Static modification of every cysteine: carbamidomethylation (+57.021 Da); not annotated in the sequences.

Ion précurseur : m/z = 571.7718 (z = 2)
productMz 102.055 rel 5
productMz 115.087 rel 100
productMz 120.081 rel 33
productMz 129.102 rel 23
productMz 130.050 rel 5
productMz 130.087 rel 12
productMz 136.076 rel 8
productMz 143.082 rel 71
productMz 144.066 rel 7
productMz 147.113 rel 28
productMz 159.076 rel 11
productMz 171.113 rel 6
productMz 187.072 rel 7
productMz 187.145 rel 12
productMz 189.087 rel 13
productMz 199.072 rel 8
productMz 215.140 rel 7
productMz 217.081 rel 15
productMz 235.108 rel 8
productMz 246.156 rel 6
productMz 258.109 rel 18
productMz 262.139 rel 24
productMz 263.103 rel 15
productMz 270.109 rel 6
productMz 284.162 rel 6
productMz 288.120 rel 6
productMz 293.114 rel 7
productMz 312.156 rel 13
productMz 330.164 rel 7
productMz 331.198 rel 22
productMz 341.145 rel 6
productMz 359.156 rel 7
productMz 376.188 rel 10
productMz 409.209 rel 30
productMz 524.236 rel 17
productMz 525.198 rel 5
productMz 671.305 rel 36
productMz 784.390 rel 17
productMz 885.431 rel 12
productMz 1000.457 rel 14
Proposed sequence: AADTLFDFDK (prob. 99%)
Modified residues: none
Elemental formula: C52H75N11O18
Monoisotopic mass: 1141.5292 Da
Precursor mass error: -0.1 ppm
Matched intensity: 89%
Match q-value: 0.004
Species: Cupriavidus necator
Precursor neutral mass: 1141.529 Da
Peak assignments:
- y1 +K, 147.113
- y2 +D, 262.139
- y3 +F, 409.209
- y4 +D, 524.236
- y5 +F, 671.305
- y6 +L, 784.390
- y7 +T, 885.431
- y8 +D, 1000.457
- b2 +AA, 143.082
- b3 +D, 258.109
- b4 +T, 359.156
- y1-H2O, 129.102
- y1-NH3, 130.087
- b4-H2O, 341.145
- a2, 115.087
- internal-AD-CO, 159.076
- internal-AD, 187.072
- internal-TL-CO, 187.145
- internal-DT-CO, 189.087
- internal-DT-H2O, 199.072
- internal-TL, 215.140
- internal-DT, 217.081
- internal-FD-CO, 235.108
- internal-FD, 263.103
- internal-ADT-H2O, 270.109
- internal-ADT, 288.120
- internal-DTL-H2O, 312.156
- internal-DTL, 330.164
- internal-LFD, 376.188
- internal-FDFD, 525.198
- F immonium, 120.081

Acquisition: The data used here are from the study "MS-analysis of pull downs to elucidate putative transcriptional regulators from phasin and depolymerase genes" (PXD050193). Biological source: Cupriavidus necator H16. Recorded for this sample: strain: Re2058/pCB113 (derived from H16); material: promoter pull-down eluate from crude protein extract; medium: mineral salts medium with canola oil and urea; treatment: promoter DNA pull-down. Proteolytic enzyme: trypsin. Analysis was carried out on Q Exactive HF. Processing: isotope clusters collapsed and converted to charge 1; other peaks left as measured.